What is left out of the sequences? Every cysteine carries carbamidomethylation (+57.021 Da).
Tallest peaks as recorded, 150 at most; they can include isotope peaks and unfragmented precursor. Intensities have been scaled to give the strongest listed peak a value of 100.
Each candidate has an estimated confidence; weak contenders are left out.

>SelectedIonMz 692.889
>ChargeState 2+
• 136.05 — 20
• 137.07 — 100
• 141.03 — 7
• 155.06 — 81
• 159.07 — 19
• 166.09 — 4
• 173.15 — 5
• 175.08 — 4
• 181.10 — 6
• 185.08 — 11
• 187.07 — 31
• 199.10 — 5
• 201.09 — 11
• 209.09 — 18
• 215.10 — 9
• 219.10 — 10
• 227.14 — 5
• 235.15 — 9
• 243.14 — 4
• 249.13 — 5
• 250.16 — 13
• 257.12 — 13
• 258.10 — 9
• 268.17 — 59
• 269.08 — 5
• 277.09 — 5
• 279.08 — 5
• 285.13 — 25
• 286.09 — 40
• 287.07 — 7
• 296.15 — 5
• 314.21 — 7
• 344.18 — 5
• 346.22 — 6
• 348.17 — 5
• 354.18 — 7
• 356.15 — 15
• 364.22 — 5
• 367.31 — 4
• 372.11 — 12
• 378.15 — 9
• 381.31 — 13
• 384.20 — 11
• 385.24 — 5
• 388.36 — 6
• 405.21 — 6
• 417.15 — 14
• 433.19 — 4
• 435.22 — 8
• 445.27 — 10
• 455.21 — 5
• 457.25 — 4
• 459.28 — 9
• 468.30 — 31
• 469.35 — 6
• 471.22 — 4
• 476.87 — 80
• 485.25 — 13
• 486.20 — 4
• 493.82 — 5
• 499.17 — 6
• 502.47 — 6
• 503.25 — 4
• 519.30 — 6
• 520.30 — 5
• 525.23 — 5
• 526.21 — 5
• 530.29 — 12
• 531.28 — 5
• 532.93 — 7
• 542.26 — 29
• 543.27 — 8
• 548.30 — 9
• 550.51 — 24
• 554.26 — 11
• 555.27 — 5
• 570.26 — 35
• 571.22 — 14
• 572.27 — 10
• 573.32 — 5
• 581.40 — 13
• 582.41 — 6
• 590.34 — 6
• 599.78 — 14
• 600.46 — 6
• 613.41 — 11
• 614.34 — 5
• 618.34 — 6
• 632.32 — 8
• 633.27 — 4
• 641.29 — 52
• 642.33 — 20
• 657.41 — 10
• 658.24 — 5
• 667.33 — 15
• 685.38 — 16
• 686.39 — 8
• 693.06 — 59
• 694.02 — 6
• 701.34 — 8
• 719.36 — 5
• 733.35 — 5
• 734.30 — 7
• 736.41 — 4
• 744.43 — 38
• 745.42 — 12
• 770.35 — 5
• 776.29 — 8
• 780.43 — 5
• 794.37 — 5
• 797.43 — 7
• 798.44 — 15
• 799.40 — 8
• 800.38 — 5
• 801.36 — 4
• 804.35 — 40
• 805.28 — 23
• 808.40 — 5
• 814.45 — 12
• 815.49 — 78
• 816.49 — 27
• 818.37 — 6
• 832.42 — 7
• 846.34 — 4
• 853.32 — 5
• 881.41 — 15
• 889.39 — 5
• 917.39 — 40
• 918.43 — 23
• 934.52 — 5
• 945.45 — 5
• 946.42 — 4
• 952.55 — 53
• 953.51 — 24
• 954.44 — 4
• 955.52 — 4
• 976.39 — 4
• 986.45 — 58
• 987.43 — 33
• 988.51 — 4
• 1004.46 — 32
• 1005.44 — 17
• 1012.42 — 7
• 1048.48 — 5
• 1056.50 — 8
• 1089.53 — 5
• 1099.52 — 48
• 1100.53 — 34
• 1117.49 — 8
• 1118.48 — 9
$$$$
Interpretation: ADVFHAYLSLLK(+8.01) [99%]
Formula: C60[13C]6H101N13[15N]2O17 | Calculated mass: 1383.7642 Da | Bond coverage: 11 of 11 | Protein: Cullin-associated NEDD8-dissociated protein 1 (CAND1, Q86VP6) | Protein's organism: Homo sapiens | Precursor neutral mass: 1383.763 Da | Order not shown by the fragments: none
Peak labels: 137.07 (y1-H2O) | 155.06 (y1) | 476.87 (y8++) | 815.49 (y7) | 268.17 (y2) | 986.45 (b9-H2O) | 952.55 (y8) | 641.29 (b6) | 1099.52 (y9) | 917.39 (b8) | 286.09 (b3) | 804.35 (b7) | 744.43 (y6) | 570.26 (b5) | 1100.53 (y9 isotope) | 987.43 (b9-H2O isotope) | 1004.46 (b9) | 468.30 (y4) | 187.07 (b2) | 542.26 (a5) | 816.49 (y7 isotope) | 953.51 (y8 isotope) | 918.43 (b8 isotope) | 805.28 (b7 isotope) | 136.05 (imm. Y) | 642.33 (b6 isotope) | 159.07 (a2) | 1005.44 (b9 isotope) | 798.44 (y7-NH3) | 571.22 (b5 isotope) | 599.78 (y10++) | 250.16 (y2-H2O) | 381.31 (y3) | 581.40 (y5) | 745.42 (y6 isotope) | 657.41 (y11++) | 1117.49 (b10) | 799.40 (y7-NH3 isotope) | 797.43 (y7-H2O) | 582.41 (y5 isotope) | 469.35 (y4 isotope) | 405.21 (a4) | 934.52 (y8-H2O) | 433.19 (b4)

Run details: Species of origin: Homo sapiens. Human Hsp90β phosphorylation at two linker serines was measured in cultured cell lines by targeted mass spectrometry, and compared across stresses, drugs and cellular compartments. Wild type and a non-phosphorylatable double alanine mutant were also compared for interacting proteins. Mass spectrometer: Orbitrap Fusion. Fragment m/z values are accurate only to about 0.5.